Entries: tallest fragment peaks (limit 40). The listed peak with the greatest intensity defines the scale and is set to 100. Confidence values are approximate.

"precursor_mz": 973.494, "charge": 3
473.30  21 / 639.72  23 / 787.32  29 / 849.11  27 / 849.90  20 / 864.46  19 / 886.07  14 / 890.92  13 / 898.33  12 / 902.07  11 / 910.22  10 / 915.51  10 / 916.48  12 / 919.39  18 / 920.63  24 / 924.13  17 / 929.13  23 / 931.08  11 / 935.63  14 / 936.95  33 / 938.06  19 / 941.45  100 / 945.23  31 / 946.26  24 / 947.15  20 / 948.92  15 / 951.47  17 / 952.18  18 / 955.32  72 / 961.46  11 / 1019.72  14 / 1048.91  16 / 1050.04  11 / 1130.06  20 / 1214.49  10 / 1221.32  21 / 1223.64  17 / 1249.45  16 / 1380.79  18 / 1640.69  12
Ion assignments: 473.30 y(2) | 864.46 b(5) | 639.72 b(9)^2+ | 1640.69 b(12) | 1048.91 b(14)^2+ | 1223.64 b(16)^2+ | 955.32 y(12)-H2O^2+ or y(12)-NH3^2+
Rank 1: [+229.1629]-IEYNDQNDGSC[+57.0215]DVK[+229.1629]YWPK[+229.1629]
ID confidence: fairly confident
Modified residues: a TMT 6/10/11-plex tag on the N-terminus, carbamidomethylation on C11, a TMT 6/10/11-plex tag on K14 and a TMT 6/10/11-plex tag on K18; Formula: C121[13C]12H199N28[15N]3O40S; Calculated monoisotopic mass: 2917.4525 Da; Explained intensity: 21%; Protein: Filamin-B (FLNB, O75369); Organism: Homo sapiens; Order taken from the database: I1-D5, Q6-G9, S10-D12, V13-K14, Y15-W16, P17-K18

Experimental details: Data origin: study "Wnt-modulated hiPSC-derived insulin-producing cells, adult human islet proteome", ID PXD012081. Sample organism: Homo sapiens. Experimental condition: run type: fraction series; material: hiPSC-derived pancreatic endocrine cells and adult pancreatic islets (mixed in TMT pool); extract: basic pH reversed-phase peptide fraction. The enzyme used for digestion was trypsin. Instrument: Orbitrap Fusion (fragmentation by CID). Fragment tolerance: 0.5 m/z.